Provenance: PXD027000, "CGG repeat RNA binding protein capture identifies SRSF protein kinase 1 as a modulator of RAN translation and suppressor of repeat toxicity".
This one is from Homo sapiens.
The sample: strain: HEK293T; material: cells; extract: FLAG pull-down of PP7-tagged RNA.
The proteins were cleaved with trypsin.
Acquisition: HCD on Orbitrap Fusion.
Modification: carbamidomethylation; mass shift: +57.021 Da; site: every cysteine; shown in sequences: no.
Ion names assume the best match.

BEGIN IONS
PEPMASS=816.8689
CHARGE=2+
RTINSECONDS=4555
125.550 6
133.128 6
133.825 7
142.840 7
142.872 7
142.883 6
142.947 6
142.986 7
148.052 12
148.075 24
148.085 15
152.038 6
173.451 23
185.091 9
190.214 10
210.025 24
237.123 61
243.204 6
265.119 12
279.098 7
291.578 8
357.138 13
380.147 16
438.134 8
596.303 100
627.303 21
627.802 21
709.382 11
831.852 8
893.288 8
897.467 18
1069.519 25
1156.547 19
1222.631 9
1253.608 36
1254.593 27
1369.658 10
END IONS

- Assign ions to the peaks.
  y1-H2O 133.128 | int(PS) 185.091 | a2 237.123 | b2 265.119 | int(YD) 279.098 | b3 380.147 | y5 596.303 | y12(2+) 627.303 | y12(2+) iso1 627.802 | y6 709.382 | y8 897.467 | y10 1069.519 | y11 1156.547 | y12 1253.608

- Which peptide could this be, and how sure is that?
  1) TYDPSGDSTLPTCSK[+4.0251] (confidence 99%)

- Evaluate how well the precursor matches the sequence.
  theoretical_mz=816.8716; error=-3.3 ppm.

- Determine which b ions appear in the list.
  b2 and b3.